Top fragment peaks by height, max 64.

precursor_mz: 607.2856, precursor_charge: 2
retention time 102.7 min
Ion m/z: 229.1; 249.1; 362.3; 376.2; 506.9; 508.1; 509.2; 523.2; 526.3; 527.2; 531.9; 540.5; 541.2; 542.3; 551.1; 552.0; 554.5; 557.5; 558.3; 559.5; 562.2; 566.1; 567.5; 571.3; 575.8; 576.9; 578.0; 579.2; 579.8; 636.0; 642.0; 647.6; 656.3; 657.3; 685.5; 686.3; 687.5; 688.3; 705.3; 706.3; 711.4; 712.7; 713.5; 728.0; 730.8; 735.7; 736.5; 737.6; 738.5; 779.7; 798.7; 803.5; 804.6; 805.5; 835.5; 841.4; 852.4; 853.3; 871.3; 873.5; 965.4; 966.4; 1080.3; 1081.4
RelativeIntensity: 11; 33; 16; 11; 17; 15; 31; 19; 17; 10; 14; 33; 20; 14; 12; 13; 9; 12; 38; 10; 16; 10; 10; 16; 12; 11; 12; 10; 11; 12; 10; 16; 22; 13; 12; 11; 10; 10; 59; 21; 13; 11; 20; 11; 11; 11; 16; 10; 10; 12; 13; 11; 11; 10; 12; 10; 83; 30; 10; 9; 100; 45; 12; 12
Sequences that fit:
- K[Label:13C(6)15N(2)]SGNYFFLDD | very strong, 99%
Mods: a heavy SILAC label on K1
Elemental formula: C50[13C]6H76N10[15N]2O18
Matched intensity: 44%
Backbone bonds with an ion: 4 of 9
Protein: ATP-binding cassette sub-family E member 1 (ABCE1, P61221)
Organism: Homo sapiens
Neutral mass: 1212.557 Da
Annotated peaks: 249.1 is y2, 362.3 is y3, 509.2 is y4, 656.3 is y5, 558.3 is b5, 705.3 is b6, 852.4 is b7, 965.4 is b8, 541.2 is b5-17, 559.5 is b5 13C, 706.3 is b6 13C, 853.3 is b7 13C, 966.4 is b8 13C

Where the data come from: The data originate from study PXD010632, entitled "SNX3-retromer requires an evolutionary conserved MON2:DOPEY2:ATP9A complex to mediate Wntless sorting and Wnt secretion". Origin (species): Homo sapiens. Conditions of this sample: strain: RPE-1; material: cell lysate; extract: GFP nanotrap immunoprecipitation; silac channels: GFP (light), GFP-SNX3 (medium), GFP-SNX12 (heavy). Digest: trypsin. Data were collected with CID fragmentation on LTQ Orbitrap Velos. Fragment tolerance: 0.5 m/z.